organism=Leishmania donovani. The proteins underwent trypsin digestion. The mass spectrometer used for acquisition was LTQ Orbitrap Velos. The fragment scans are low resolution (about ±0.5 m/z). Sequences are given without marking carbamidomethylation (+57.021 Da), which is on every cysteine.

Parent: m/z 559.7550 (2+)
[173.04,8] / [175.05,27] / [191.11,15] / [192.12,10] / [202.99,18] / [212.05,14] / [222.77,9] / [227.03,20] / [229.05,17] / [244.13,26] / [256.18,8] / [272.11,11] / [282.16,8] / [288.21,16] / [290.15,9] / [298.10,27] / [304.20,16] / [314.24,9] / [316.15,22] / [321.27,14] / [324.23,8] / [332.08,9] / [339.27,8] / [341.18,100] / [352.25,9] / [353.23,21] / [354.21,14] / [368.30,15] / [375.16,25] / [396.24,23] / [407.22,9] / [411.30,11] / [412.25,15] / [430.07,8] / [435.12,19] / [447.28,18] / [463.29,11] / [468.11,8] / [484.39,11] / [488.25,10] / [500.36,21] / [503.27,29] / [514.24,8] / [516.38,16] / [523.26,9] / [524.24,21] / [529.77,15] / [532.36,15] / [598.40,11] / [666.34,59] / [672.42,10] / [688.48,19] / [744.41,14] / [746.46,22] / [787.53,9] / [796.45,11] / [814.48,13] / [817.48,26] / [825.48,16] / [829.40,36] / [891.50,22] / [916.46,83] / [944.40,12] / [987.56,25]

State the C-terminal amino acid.
Arginine, R.

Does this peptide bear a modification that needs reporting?
None to report.

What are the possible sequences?
MASYYQAER
ID confidence: secure, 99%

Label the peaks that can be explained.
y1 or a2 175.05, b2 202.99, b3-H2O 272.11, b3 290.15, y2 304.20, y3 375.16, b4-H2O 435.12, y4 503.27, y5 666.34, y6 829.40, y7 916.46, b8 944.40, y8 987.56

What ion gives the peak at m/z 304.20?
m/z 304.20: y2, the last 2 residues (ER), charge 1+.

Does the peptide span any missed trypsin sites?
There are none.

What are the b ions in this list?
b2, b3 and b8.

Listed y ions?
y2, y3, y4, y5, y6, y7 and y8.